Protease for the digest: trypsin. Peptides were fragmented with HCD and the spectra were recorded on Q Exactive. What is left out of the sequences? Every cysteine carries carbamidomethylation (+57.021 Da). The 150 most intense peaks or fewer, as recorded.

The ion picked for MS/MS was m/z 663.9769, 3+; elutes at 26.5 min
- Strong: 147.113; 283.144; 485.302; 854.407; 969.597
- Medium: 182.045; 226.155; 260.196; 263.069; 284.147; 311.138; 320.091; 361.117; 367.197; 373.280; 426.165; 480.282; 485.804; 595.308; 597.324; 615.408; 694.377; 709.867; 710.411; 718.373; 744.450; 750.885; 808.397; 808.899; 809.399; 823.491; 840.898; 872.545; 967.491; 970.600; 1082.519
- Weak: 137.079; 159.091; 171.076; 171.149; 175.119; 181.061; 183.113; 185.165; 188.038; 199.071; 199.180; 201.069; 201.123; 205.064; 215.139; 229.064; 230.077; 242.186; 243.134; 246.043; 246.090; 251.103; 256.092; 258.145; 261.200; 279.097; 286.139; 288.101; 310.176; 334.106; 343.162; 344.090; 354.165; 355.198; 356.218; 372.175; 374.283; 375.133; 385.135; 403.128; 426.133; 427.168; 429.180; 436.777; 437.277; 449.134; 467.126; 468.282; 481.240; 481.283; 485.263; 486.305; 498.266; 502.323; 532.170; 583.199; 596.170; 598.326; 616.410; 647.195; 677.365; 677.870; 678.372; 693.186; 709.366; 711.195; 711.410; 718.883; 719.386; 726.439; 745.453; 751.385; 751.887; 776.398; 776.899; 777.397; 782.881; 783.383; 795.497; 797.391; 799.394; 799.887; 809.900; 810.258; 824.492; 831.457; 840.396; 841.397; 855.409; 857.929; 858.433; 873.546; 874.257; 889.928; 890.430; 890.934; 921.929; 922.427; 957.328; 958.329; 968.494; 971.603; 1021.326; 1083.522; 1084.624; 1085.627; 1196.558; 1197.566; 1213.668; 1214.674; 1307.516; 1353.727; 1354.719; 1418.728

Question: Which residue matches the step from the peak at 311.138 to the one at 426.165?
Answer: A difference of 115.027 is observed; it matches aspartate (D), residue mass 115.027.

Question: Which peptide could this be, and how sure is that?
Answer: FYDM[Oxidation]GM[Oxidation]EDPKELELLK [confident]

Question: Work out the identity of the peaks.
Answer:
| m/z | ion |
|---|---|
| 147.113 | y1 |
| 260.196 | y2 |
| 373.280 | y3 |
| 502.323 | y4 |
| 615.408 | y5 |
| 744.450 | y6 |
| 872.545 | y7 |
| 436.777 | y7++ |
| 969.597 | y8 |
| 485.302 | y8++ |
| 1084.624 | y9 |
| 1213.668 | y10 |
| 709.366 | y12++ |
| 782.881 | y13++ |
| 840.396 | y14++ |
| 921.929 | y15++ |
| 311.138 | b2 |
| 426.165 | b3 |
| 1021.326 | b8 |
| 242.186 | y2-H2O |
| 726.439 | y6-H2O |
| 1353.727 | y12-CH4SO |
| 677.365 | y12-CH4SO++ |
| 750.885 | y13-CH4SO++ |
| 808.397 | y14-CH4SO++ |
| 889.928 | y15-CH4SO++ |
| 957.328 | b8-CH4SO |
| 283.144 | a2 |
| 320.091 | int DM[Oxidation]G |
| 334.106 | int GM[Oxidation]E |
| 354.165 | int ELE-H2O |
| 355.198 | int PKE |
| 356.218 | int LEL |
| 372.175 | int ELE |
| 426.133 | int YDM[Oxidation] |
| 449.134 | int GM[Oxidation]ED |
| 467.126 | int DM[Oxidation]GM[Oxidation] |
| 468.282 | int PKEL |
| 485.263 | int ELEL |
| 597.324 | int PKELE |
| 710.411 | int PKELEL |
| 261.200 | y2 13C |
| 284.147 | a2 13C |
| 374.283 | y3 13C |
| 427.168 | b3 13C |
| 437.277 | y7++ 13C |
| 485.804 | y8++ 13C |
| 486.305 | y8++ 13C2 |
| 598.326 | int PKELE 13C |
| 616.410 | y5 13C |
| 677.870 | y12-CH4SO++ 13C |
| 678.372 | y12-CH4SO++ 13C2 |
| 709.867 | y12++ 13C |
| 711.410 | int PKELEL 13C |
| 745.453 | y6 13C |
| 751.385 | y13-CH4SO++ 13C |
| 751.887 | y13-CH4SO++ 13C2 |
| 783.383 | y13++ 13C |
| 808.899 | y14-CH4SO++ 13C |
| 809.399 | y14-CH4SO++ 13C2 |
| 809.900 | y14-CH4SO++ 13C3 |
| 840.898 | y14++ 13C |
| 841.397 | y14++ 13C2 |
| 873.546 | y7 13C |
| 890.430 | y15-CH4SO++ 13C |
| 890.934 | y15-CH4SO++ 13C2 |
| 922.427 | y15++ 13C |
| 958.329 | b8-CH4SO 13C |
| 970.600 | y8 13C |
| 971.603 | y8 13C2 |
| 1085.627 | y9 13C |
| 1214.674 | y10 13C |
| 1354.719 | y12-CH4SO 13C |